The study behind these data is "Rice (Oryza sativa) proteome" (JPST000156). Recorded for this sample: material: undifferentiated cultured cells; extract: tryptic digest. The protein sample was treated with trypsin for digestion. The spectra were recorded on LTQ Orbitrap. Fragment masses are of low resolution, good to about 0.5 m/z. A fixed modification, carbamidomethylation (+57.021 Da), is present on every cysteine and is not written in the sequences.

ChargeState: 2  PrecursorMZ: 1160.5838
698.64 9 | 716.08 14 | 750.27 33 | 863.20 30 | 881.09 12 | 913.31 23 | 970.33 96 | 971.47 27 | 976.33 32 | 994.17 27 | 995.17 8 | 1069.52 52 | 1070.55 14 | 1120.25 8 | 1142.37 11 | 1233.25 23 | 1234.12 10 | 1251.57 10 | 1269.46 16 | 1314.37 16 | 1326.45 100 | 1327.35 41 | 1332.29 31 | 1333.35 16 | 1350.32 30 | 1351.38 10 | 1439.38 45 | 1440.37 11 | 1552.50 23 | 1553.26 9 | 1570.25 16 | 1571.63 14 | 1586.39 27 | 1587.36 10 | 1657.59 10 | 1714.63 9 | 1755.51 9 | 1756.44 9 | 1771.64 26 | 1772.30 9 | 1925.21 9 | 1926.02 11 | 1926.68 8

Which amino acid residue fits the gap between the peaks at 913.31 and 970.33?
The residue matching the gap of 57.02 is glycine (G), residue mass 57.02.

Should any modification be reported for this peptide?
No.

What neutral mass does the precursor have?
It comes to 2319.153 Da, via (m/z − 1.00728) × 2.

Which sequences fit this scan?
SAGDFAGGAFIGSIVGYGQGLFTK (prob. 0.99)

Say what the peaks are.
mz,ion
716.08,b9-H2O
750.27,y7
863.20,b10-H2O
881.09,b10
913.31,y8
970.33,y9
971.47,y9 M+1
976.33,b11-H2O
994.17,b11
995.17,b11 M+1
1069.52,y10
1070.55,y10 M+1
1120.25,b13-H2O
1233.25,b14-H2O
1234.12,b14-H2O M+1
1251.57,b14 or y12-H2O
1269.46,y12
1326.45,y13
1327.35,y13 M+1
1332.29,b15-H2O
1333.35,b15-H2O M+1
1350.32,b15
1351.38,b15 M+1
1439.38,y14
1440.37,y14 M+1
1552.50,b17-H2O
1570.25,b17
1586.39,y15
1587.36,y15 M+1
1657.59,y16
1714.63,y17
1755.51,b19
1756.44,b19 M+1
1771.64,y18

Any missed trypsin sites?
There are none.

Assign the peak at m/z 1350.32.
m/z 1350.32, ion b15, the first 15 residues (SAGDFAGGAFIGSIV), charge 1+.